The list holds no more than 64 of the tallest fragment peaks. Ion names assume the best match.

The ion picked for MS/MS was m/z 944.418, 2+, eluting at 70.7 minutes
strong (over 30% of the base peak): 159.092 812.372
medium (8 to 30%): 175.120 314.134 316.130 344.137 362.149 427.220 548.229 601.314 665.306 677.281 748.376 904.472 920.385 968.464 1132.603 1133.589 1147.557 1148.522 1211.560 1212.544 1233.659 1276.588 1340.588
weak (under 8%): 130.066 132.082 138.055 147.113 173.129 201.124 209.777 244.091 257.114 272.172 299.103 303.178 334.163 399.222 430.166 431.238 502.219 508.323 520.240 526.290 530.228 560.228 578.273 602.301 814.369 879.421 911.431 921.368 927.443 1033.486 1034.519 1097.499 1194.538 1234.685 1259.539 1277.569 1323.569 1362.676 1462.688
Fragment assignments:
175.120  y1 +R
303.178  y2 +Q
431.238  y3 +Q
578.273  y4 +M(+15.99)
665.306  y5 +S
812.372  y6 +F
911.431  y7 +V
968.464  y8 +G
1097.499  y9 +E
1211.560  y10 +N
1340.588  y11 +E
362.149  b2 +(+27.99)-FW
548.229  b3 +W
677.281  b4 +E
748.376  y6-64
1147.557  y10-64
1194.538  y10-17
1276.588  y11-64
1323.569  y11-17
344.137  b2-18
530.228  b3-18
520.240  a3
244.091  int. EN
316.130  int. WE
159.092  imm W
Best hit: (+27.99)-FWWENEGVFSM(+15.99)QQR (prob. 0.85) / other (prob. 0.15)
Modifications: formylation on the N-terminus and oxidation on M11
Chemical formula: C86H114N22O25S
Monoisotopic mass: 1886.8046 Da
Explained intensity: 58%
Backbone bonds with an ion: 12 of 13
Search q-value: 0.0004
Protein match: Myeloperoxidase (MPO, P05164)
Residues: 678-691
Neutral mass: 1886.821 Da

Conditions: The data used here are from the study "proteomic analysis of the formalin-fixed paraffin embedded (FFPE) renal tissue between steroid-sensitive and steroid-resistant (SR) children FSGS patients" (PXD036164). The specimen is from Homo sapiens. Experimental condition: material: kidney biopsy, formalin-fixed paraffin-embedded; clinical group: focal segmental glomerulosclerosis (children). Cleaved with trypsin. Instrument: Q Exactive HF; fragmentation: HCD.